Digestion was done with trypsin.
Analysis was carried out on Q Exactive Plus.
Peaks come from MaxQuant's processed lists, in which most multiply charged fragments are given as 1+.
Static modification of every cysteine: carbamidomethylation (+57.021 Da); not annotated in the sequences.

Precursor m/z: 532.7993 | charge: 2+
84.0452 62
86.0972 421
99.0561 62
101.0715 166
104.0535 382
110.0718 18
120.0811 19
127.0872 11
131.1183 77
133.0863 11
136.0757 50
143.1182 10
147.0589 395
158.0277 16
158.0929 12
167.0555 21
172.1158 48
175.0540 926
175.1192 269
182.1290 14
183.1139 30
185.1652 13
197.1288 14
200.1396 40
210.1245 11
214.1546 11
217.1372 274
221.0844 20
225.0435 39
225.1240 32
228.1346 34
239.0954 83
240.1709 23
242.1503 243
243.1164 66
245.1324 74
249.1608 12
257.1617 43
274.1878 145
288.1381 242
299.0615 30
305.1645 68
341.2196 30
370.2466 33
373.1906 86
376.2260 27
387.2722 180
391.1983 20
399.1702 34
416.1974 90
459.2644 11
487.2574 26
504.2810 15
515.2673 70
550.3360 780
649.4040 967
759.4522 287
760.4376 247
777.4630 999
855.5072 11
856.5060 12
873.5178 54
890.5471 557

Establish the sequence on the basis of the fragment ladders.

Precursor record: m/z 532.7993 | charge 2+ | neutral mass 1063.584 Da.

The y series is read from the C-terminus and starts from water plus a proton (19.018):
y1 175.1192: +156.1014 = R
y2 274.1878: +99.0686 = V
y3 387.2722: +113.0844 = L/I
y4 550.3360: +163.0638 = Y
y5 649.4040: +99.0680 = V
y6 777.4630: +128.0590 = Q
y7 890.5471: +113.0841 = L/I
From the last y ion to the whole peptide (MH+): 174.04 = a mass that would fit S + S

b ladder (N-terminus first), start = proton (1.007):
b? 175.0540: +174.0467 = a mass that would fit S + S
b? 288.1381: +113.0841 = L/I
b? 416.1974: +128.0593 = Q
b? 515.2673: +99.0699 = V

These singly charged ions give only part of the sequence: [gap 174.0467]LQVYLVR. L is written for L/I.

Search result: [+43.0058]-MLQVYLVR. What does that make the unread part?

Gap 174.0467 -> [+43.0058]-M (174.046)
Calculated mass 1063.585 Da; observed 1063.584 Da.

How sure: probable
Matched peaks: immonium Q-NH3 84.0452, immonium L/I 86.0972, immonium Q 101.0715, immonium M 104.0535, immonium Y 136.0757, a1 147.0589, y1-NH3 158.0929, b1 175.0540, y1 175.1192, internal QV-CO 200.1396, internal LQ-CO 214.1546, internal QV 228.1346, internal LQ 242.1503, y2-NH3 257.1617, y2 274.1878, b2 288.1381, internal LQV 341.2196, y3-NH3 370.2466, internal VYL 376.2260, y3 387.2722, internal QVY 391.1983, b3-NH3 399.1702, b3 416.1974, internal LQVY 504.2810, b4 515.2673, y4 550.3360, y5 649.4040, y6-NH3 760.4376, y6 777.4630, y7-NH3 873.5178, y7 890.5471